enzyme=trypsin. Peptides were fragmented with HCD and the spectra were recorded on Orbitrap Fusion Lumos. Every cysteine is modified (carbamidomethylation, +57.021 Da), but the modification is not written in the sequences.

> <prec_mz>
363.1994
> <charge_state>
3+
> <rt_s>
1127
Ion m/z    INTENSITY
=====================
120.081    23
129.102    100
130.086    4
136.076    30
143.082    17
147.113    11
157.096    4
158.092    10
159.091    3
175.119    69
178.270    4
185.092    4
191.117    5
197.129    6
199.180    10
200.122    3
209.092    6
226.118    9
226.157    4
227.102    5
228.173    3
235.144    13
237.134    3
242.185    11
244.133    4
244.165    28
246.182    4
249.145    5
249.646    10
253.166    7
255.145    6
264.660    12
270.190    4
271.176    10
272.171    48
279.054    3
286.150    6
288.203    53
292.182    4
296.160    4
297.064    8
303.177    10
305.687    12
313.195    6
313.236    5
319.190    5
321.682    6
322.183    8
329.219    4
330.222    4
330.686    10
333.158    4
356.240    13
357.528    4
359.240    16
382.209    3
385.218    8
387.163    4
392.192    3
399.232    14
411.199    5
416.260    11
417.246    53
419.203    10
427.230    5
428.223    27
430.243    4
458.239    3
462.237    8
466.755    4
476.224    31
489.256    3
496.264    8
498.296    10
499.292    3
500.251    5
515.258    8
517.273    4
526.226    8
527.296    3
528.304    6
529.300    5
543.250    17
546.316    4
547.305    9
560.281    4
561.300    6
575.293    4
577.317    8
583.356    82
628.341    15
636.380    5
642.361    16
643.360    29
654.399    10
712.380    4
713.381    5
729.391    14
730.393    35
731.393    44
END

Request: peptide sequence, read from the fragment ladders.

The neutral mass calculated from the precursor m/z 363.1994 and charge 3+ is 1086.576 Da.

Starting from water plus a proton (19.018), the y series reads from the C-terminus:
y1 175.119: +156.101 = R
y2 288.203: +113.084 = L/I
y3 417.246: +129.043 = E
Delta mass, final y ion to intact peptide (MH+): 670.34 = residues not identified by this step

Beginning at a proton (1.007), read the b ions from the N-terminus:
b ion 157.096: +156.089 = a gap that may be R, or G + V (this step gives no order)
b ion 313.195: +156.099 = R
b ion 428.223: +115.028 = D
b ion 543.250: +115.027 = D

The complement of y 417.246 lies 128.09 from b 543.250: K

Result: [gap 156.089]RDDKELR, incomplete where a mass is shown. Read L as L or I.

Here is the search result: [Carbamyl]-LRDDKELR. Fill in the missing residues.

- [Carbamyl]-L: calculated 156.090, observed 156.089
Peptide mass: 1086.578 Da (calculated).

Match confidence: 85%
Ion assignments:
y1: 175.119
y2: 288.203
y3: 417.246
y5++: 330.686
b1: 157.096
b2: 313.195
b3: 428.223
b4: 543.250
y1-NH3: 158.092
y2-H2O: 270.190
y2-NH3: 271.176
y3-H2O: 399.232
y3-H2O++: 200.122
y4-NH3: 528.304
y4-NH3++: 264.660
y5-H2O: 642.361
y5-H2O++: 321.682
b3-NH3: 411.199
b4-NH3: 526.226
b6-NH3++: 392.192
a1: 129.102
a4: 515.258
precursor-NH3+++: 357.528
internal RDD: 387.163